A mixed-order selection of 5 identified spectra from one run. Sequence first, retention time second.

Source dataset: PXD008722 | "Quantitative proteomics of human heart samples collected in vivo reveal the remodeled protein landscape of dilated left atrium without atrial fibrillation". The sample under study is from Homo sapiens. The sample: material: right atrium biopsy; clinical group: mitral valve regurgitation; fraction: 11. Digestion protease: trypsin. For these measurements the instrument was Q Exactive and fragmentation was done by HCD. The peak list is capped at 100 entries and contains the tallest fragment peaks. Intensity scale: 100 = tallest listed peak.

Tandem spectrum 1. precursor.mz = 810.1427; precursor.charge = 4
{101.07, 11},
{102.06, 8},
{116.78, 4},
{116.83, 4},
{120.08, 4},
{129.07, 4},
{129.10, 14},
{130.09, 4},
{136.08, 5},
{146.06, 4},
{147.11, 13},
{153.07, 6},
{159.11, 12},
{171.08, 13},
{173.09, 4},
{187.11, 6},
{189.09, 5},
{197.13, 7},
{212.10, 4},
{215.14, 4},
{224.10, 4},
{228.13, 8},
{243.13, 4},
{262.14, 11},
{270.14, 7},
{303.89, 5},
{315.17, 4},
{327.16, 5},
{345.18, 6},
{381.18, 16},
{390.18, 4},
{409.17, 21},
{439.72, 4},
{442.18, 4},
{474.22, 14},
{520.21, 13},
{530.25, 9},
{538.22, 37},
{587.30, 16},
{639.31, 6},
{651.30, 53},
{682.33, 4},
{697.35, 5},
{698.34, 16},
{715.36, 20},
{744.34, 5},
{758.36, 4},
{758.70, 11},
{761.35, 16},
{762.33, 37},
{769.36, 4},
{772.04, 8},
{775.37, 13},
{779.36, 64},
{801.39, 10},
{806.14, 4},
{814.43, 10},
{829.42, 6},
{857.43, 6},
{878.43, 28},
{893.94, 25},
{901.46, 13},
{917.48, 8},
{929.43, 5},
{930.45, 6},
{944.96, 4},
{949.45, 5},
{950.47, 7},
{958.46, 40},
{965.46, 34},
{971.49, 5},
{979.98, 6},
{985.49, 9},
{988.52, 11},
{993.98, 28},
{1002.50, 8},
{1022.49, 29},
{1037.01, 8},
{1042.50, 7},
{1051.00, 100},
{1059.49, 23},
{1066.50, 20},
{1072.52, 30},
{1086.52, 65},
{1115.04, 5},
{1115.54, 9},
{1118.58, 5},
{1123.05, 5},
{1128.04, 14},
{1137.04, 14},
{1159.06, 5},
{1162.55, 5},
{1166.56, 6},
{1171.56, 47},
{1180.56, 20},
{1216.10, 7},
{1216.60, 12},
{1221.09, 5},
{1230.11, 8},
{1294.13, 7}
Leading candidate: SDLSRELEEISERLEEAGGATSVQIEM[Oxidation]N[Deamidated]K
Certainty: 99%
Runners-up: none close
Fragment assignments:
y1	147.11
y2	262.14
y3	409.17
y4	538.22
y5	651.30
y6	779.36
y6^2	390.18
y7	878.43
y7^2	439.72
y8	965.46
y9	1066.50
b8	930.45
b9	1059.49
b9^2	530.25
b14^2	829.42
b15^2	893.94
b16^2	958.46
b16^3	639.31
b17^2	993.98
b18^2	1022.49
b19^2	1051.00
b20^2	1086.52
b21^2	1137.04
b21^3	758.36
b22^2	1180.56
b23^2	1230.11
b24^2	1294.13
y1-H2O	129.10
y1-NH3	130.09
y3-CH4SO	345.18
y4-CH4SO	474.22
y4-H2O	520.21
y5-CH4SO	587.30
y6-CH4SO	715.36
y6-H2O	761.35
y6-NH3	762.33
y6-H2O^2	381.18
y7-CH4SO	814.43
y8-CH4SO	901.46
y9-CH4SO	1002.50
b16-H2O^2	949.45
b19-NH3^2	1042.50
b21-H2O^2	1128.04
b22-H2O^2	1171.56
b23-H2O^2	1221.09
int(AG)	129.07
int(SV-CO)	159.11
int(TS-H2O)	171.08
int(AT)	173.09
int(SV)	187.11
int(TS)	189.09
int(EL-CO)	215.14
int(VQ)	228.13
int(EL)	243.13
int(SVQ)	315.17
immonium Q	101.07
immonium E	102.06
Elution time: 56.1 minutes

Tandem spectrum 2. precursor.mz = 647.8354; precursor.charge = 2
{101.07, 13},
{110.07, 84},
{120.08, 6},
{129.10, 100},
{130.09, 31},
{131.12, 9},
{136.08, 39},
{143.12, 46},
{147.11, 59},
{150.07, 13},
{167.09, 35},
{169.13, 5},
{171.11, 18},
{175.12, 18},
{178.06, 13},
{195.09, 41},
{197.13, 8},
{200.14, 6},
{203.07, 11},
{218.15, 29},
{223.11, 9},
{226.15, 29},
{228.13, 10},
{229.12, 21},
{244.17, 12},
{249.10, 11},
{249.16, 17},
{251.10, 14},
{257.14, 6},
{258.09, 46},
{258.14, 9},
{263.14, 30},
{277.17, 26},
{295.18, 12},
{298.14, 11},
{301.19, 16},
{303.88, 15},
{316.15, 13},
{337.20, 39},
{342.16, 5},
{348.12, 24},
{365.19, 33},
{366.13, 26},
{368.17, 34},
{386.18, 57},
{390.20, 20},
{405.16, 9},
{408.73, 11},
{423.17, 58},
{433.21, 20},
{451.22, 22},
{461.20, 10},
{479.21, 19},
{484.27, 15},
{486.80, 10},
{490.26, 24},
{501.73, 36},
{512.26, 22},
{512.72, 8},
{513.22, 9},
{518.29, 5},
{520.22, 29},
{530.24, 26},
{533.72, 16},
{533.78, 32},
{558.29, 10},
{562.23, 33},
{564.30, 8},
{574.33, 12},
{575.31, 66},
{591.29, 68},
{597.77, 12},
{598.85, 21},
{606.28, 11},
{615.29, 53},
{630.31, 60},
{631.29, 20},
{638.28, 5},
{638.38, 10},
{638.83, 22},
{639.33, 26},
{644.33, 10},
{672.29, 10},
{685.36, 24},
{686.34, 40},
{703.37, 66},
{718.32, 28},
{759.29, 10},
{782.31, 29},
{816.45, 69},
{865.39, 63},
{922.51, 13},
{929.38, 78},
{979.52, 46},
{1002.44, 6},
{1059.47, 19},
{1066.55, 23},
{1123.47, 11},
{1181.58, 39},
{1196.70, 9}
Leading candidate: LN[Deamidated]SYIQGKNEK
Certainty: 99%
Runners-up: none close
Fragment assignments:
y1	147.11
y3	390.20
y4	518.29
y5	575.31
y6	703.37
y7	816.45
y7^2	408.73
y8	979.52
y8^2	490.26
y9	1066.55
y9^2	533.78
y10	1181.58
y10^2	591.29
b2	229.12
b3	316.15
b4	479.21
y1-H2O	129.10
y1-NH3	130.09
y2-H2O	258.14
y5-NH3	558.29
y6-H2O	685.36
y6-NH3	686.34
b3-H2O	298.14
b4-H2O	461.20
a4	451.22
parent-H2O^2	638.83
int(N[Deamidated]SY-H2O)	348.12
int(N[Deamidated]SY)	366.13
immonium Q	101.07
immonium Y	136.08
parent-H2O^2 13C	639.33
Elution time: 14.3 minutes

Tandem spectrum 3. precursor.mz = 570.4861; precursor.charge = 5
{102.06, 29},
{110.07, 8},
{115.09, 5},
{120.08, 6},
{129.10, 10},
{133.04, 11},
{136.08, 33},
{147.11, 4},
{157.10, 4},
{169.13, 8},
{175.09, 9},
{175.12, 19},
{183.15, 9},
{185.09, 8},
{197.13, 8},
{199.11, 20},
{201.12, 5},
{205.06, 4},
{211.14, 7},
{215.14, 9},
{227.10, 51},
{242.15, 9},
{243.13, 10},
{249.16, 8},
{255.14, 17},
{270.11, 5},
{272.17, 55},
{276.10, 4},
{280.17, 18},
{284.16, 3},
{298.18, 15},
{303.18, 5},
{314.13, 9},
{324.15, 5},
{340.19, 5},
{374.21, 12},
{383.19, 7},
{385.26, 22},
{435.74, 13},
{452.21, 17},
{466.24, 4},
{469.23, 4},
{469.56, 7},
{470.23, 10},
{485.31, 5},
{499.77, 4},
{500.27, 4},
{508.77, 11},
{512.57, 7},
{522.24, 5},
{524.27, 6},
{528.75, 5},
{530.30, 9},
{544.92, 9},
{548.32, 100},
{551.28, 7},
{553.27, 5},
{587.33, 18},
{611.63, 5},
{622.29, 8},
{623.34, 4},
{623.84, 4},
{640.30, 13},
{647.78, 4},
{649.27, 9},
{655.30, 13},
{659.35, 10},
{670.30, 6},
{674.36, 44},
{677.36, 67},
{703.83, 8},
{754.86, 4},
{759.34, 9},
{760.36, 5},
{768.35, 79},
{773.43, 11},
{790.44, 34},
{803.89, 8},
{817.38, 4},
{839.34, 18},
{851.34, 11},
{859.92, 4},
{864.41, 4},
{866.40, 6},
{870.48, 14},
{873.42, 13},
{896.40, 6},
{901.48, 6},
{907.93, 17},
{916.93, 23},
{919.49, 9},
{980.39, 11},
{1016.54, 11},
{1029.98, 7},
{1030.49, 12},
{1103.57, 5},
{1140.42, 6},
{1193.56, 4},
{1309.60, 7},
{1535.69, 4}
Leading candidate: LQSHSSPEGKEEPEPLSPELEYIPR
Certainty: 99%
Runners-up: none close
Fragment assignments:
y1	175.12
y2	272.17
y3	385.26
y4	548.32
y5	677.36
y6	790.44
y7	919.49
y8	1016.54
y8^2	508.77
y9	1103.57
b2	242.15
b4	466.24
b5	553.27
b6	640.30
b8	866.40
b12	1309.60
b12^2	655.30
b13^2	703.83
b13^3	469.56
b14	1535.69
b14^2	768.35
b14^3	512.57
b15^3	544.92
b16^2	873.42
b17^2	916.93
b17^3	611.63
b19^2	1029.98
y2-NH3	255.14
y5-H2O	659.35
y7-H2O	901.48
y8-H2O^2	499.77
b6-H2O	622.29
b14-H2O^2	759.34
b16-H2O^2	864.41
b17-H2O^2	907.93
int(SP-CO)	157.10
int(PL-CO)	183.15
int(SP)	185.09
int(PE-CO)	199.11
int(LS)	201.12
int(PL)	211.14
int(EL-CO)	215.14
int(PE)	227.10
int(EL)	243.13
int(PLS-H2O)	280.17
int(PLS)	298.18
int(SPE)	314.13
int(PEP)	324.15
int(EPL)	340.19
int(PEPLS)	524.27
int(PEGKEE)	670.30
immonium E	102.06
immonium H	110.07
immonium Y	136.08
y8-H2O^2 13C	500.27
b19^2 13C	1030.49
Elution time: 42.0 minutes

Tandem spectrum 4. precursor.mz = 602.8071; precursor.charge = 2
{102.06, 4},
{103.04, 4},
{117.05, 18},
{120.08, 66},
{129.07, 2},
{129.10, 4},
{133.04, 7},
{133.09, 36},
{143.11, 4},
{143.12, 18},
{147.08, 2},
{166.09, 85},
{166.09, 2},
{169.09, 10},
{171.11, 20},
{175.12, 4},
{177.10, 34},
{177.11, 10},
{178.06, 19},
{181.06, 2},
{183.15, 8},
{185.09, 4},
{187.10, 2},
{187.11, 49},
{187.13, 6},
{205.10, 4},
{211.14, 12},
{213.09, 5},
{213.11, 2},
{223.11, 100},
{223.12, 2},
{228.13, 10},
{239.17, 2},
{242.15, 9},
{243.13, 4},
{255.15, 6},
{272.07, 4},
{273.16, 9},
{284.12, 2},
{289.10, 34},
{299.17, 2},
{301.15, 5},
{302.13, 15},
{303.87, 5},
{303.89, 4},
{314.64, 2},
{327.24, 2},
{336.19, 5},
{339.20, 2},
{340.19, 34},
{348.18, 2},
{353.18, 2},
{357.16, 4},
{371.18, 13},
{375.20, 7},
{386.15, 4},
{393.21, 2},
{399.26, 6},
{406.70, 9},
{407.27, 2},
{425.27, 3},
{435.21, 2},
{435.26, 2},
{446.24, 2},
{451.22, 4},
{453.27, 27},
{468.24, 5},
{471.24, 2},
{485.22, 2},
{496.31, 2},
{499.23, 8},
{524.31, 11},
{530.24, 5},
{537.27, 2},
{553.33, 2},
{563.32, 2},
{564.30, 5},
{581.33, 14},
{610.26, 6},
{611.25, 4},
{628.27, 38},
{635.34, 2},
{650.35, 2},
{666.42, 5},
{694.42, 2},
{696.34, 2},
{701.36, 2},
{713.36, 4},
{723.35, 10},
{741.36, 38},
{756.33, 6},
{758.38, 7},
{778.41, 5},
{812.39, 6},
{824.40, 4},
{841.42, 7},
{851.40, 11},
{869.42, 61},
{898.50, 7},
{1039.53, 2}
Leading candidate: C[Carbamidomethyl]QPLELAGLGF
Certainty: 99%
Runners-up: none close
Fragment assignments:
y1	166.09
y2	223.11
y3	336.19
y4	393.21
b2	289.10
b3	386.15
b4	499.23
b5	628.27
b6	741.36
b7	812.39
b8	869.42
y2-H2O	205.10
y4-H2O	375.20
y9-H2O	898.50
b2-NH3	272.07
b5-H2O	610.26
b5-NH3	611.25
b6-H2O	723.35
b8-H2O	851.40
a1	133.04
a4	471.24
a6	713.36
a8	841.42
int(AG)	129.07
int(GL-CO)	143.12
int(GL)	171.11
int(PL-CO)	183.15
int(PL)	211.14
int(GLG)	228.13
int(LAG)	242.15
int(LE)	243.13
int(AGLG)	299.17
int(QPL)	339.20
int(PLE)	340.19
int(PLEL)	453.27
int(QPLE)	468.24
int(PLELA)	524.31
int(PLELAG)	581.33
immonium E	102.06
immonium F	120.08
Elution time: 57.0 minutes

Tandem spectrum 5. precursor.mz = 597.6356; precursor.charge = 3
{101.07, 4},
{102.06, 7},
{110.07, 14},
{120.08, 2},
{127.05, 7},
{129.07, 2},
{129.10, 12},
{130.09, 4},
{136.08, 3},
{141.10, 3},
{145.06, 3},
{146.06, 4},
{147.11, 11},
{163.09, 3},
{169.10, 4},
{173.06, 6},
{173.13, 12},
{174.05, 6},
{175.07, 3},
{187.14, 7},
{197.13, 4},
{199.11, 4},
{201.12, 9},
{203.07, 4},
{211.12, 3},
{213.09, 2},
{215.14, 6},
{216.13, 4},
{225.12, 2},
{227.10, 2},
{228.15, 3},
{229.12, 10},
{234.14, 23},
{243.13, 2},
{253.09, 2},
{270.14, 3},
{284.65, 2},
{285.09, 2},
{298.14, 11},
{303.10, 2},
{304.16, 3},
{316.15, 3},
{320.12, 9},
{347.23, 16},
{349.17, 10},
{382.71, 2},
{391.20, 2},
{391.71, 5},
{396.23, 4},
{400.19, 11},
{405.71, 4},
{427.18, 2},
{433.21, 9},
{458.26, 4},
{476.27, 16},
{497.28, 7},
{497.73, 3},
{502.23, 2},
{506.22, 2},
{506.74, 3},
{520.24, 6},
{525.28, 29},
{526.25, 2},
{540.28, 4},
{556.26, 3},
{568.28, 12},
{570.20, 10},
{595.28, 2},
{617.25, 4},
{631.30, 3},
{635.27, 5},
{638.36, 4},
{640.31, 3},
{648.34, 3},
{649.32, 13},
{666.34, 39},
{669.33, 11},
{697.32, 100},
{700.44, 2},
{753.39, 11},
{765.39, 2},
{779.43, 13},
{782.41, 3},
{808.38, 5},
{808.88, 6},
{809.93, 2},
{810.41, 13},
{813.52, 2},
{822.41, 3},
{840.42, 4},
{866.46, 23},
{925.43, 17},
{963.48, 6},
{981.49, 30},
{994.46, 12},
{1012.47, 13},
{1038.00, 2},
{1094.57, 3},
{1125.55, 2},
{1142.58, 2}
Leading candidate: GDARPAEIDSLW[Trp->Kynurenin]EISK
Certainty: 90%
Runners-up: none close
Fragment assignments:
y1	147.11
y2	234.14
y3	347.23
y4	476.27
y5	666.34
y6	779.43
y7	866.46
y8	981.49
y9	1094.57
b2	173.06
b4	400.19
b6	568.28
b6^2	284.65
b7	697.32
b7^2	349.17
b8	810.41
b8^2	405.71
b9	925.43
b10	1012.47
b10^2	506.74
b11	1125.55
y1-H2O	129.10
y1-NH3	130.09
y2-H2O	216.13
y4-H2O	458.26
y5-H2O	648.34
y5-NH3	649.32
y8-H2O	963.48
b10-H2O	994.46
b10-H2O^2	497.73
a2	145.06
a6	540.28
a7	669.33
a8	782.41
int(PA-CO)	141.10
int(PA)	169.10
int(SL-CO)	173.13
int(DS-CO)	175.07
int(SL)	201.12
int(DS)	203.07
int(EI-CO)	215.14
int(EI-H2O)	225.12
int(AR)	228.15
int(ID)	229.12
int(EI)	243.13
int(PAE)	298.14
int(LW[Trp->Kynurenin])	304.16
int(IDS)	316.15
int(W[Trp->Kynurenin]E)	320.12
int(SLW[Trp->Kynurenin])	391.20
int(ARPA)	396.23
int(LW[Trp->Kynurenin]E)	433.21
int(DSLW[Trp->Kynurenin])	506.22
int(SLW[Trp->Kynurenin]E)	520.24
int(PAEID)	526.25
immonium E	102.06
Elution time: 46.3 minutes